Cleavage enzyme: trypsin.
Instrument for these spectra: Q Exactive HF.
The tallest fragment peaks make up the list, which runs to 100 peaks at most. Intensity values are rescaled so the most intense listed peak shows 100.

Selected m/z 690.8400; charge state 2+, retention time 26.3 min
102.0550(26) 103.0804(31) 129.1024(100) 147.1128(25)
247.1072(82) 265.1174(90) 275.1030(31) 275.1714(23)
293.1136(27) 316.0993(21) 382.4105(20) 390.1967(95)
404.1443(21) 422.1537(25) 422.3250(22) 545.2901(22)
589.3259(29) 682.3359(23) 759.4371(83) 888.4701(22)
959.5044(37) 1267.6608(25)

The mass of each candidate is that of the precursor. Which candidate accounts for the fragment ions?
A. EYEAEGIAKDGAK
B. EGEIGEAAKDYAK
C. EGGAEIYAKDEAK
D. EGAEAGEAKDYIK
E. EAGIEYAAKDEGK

The answer is EYEAEGIAKDGAK, option A. Looking at matched b and y ions, we get 9 for A, 1 for B, 1 for C, 1 for D and 1 for E.

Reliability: 90%
Interpreted peaks: 129.10 = y1-H2O | 390.20 = y4 | 265.12 = a2 | 759.44 = y8 | 959.50 = y10 | 275.10 = b2-H2O | 589.33 = y6 | 293.11 = b2 | 102.06 = a1 | 422.15 = b3 | 147.11 = y1 | 275.17 = y3 | 682.34 = parent-NH3(2+) | 888.47 = y9 | 404.14 = b3-H2O